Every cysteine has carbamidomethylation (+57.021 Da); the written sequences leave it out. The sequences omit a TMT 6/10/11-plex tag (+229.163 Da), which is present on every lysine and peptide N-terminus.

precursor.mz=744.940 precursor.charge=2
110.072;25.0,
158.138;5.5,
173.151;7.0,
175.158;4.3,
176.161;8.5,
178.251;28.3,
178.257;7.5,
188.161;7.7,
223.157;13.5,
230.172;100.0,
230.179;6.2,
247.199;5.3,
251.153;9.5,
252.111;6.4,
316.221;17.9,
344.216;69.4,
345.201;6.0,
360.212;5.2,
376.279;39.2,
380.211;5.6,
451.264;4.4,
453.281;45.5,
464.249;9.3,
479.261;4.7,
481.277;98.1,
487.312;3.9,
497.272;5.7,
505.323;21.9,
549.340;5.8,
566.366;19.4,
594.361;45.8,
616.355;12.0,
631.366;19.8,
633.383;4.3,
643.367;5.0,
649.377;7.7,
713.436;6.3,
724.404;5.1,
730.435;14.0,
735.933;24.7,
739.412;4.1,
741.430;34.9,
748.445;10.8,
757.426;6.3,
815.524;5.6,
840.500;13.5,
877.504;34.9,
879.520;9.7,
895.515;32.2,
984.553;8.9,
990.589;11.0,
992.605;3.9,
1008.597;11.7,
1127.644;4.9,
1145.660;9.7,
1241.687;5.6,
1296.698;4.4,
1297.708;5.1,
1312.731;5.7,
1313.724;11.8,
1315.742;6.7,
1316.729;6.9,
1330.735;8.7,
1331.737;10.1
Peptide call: none found

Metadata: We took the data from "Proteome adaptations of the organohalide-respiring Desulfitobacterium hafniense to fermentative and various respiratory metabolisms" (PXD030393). In terms of species, the sample is from Desulfitobacterium hafniense DCB-2. Recorded for this sample: strain: DCB-2; material: cells; extract: OFF-Gel peptide fraction; fraction: 09. Cleavage enzyme: trypsin. For these measurements the instrument was Orbitrap Fusion Lumos and fragmentation was done by HCD.